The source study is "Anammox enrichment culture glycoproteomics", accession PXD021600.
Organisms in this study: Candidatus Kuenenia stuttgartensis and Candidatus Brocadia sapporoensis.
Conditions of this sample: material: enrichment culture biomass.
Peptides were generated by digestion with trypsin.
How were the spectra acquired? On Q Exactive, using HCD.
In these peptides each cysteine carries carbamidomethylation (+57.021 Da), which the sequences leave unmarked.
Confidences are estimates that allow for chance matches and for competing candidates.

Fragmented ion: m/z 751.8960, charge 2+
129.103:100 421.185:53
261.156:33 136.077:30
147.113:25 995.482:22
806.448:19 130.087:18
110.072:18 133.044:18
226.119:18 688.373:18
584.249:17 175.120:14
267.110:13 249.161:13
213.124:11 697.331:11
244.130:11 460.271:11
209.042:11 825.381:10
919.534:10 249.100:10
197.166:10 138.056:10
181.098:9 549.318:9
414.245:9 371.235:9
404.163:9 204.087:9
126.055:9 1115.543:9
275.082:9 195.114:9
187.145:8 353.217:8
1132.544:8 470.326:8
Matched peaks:
147.113 → y1 +K
261.156 → y2 +N
421.185 → y3 +C
584.249 → y4 +Y
697.331 → y5 +L
825.381 → y6 +Q
995.482 → y8 +GI
1132.544 → y9 +H
371.235 → b3 +KLE
806.448 → b7
919.534 → b8 +L
460.271 → b8^2+
129.103 → y1-H2O
130.087 → y1-NH3
244.130 → y2-NH3
404.163 → y3-NH3
1115.543 → y9-NH3
353.217 → b3-H2O
249.100 → internal-EH-H2O
267.110 → internal-EH
275.082 → internal-CN
110.072 → immonium H
133.044 → immonium C(cam)
136.077 → immonium Y
Likeliest peptide: KLEHGIQLYCNK
Reliability: very high, 99%
Share of listed intensity explained: 73%
Protein match: Chaperone protein HtpG (HtpG, Q1PZN3)
Taxon: Kuenenia stuttgartiensis